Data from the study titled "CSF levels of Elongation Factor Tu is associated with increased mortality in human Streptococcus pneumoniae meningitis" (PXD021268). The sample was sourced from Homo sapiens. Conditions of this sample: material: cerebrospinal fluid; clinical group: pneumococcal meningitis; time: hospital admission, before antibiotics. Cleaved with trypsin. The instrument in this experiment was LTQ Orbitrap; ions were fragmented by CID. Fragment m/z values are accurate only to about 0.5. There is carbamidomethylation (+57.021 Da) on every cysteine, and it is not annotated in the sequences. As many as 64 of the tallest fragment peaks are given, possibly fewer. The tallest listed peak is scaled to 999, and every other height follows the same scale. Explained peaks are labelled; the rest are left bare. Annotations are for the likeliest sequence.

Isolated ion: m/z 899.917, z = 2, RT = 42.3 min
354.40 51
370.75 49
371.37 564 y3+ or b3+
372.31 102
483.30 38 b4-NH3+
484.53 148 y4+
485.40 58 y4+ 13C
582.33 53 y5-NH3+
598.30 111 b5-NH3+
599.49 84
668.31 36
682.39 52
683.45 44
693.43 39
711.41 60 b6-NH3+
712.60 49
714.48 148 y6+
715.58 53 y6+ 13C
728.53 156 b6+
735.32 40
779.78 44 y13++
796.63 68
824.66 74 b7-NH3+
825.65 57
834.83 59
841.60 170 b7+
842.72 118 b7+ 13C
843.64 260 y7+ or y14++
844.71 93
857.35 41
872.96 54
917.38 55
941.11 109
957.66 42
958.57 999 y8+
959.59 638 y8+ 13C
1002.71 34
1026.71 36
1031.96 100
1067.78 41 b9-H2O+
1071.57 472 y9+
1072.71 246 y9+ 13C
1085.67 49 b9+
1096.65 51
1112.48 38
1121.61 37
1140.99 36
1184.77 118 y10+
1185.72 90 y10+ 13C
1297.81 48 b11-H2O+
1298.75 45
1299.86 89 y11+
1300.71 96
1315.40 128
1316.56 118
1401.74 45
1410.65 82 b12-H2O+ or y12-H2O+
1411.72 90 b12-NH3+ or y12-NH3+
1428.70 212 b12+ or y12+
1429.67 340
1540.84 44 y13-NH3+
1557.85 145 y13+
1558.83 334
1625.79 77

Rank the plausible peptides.
LQEEDLIDEDDIPVR
Reliability: almost certain
Close rivals: none in contention

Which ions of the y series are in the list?
y4, y6, y8, y9, y10, y11 and y13.

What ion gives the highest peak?
The m/z 958.57 peak is y8+, meaning the last 8 residues (DEDDIPVR), charge 1+.